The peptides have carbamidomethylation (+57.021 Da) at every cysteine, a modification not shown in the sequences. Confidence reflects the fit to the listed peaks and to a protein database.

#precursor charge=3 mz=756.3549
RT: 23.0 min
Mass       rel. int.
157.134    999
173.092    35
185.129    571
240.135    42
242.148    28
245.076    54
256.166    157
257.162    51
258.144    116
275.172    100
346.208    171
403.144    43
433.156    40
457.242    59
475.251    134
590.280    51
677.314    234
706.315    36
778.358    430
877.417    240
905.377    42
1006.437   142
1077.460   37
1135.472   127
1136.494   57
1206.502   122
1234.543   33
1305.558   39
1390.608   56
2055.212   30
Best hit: ALATFDRDNQEEVTSDEAQK - probable, 90%
Precursor error: +3.5 ppm | Intensity explained: 86% | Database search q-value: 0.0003 | From protein: Eukaryotic translation initiation factor 3 subunit M (SMACR_00633, A0A8S8ZYU7) | Residues: 190-209
Fragment annotation: 157.134 = a2, 173.092 = int AT, 185.129 = b2, 245.076 = int DE, 256.166 = b3, 257.162 = y2-H2O, 258.144 = y2-NH3, 275.172 = y2, 346.208 = y3, 403.144 = int SDEA, 433.156 = int TSDE, 457.242 = y4-H2O, 475.251 = y4, 590.280 = y5, 677.314 = y6, 778.358 = y7, 877.417 = y8, 1006.437 = y17^2, 1390.608 = b12

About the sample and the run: The sample was prepared from Sordaria macrospora. The study compares the proteomes of wild-type Sordaria macrospora sexual spores (ascospores) and vegetative mycelium to understand spore stress resistance. Three biological replicates per stage were analysed by label-free quantitative LC-MS after gel fractionation of each sample. The proteins underwent trypsin digestion. Run on Q Exactive HF, fragmented with HCD.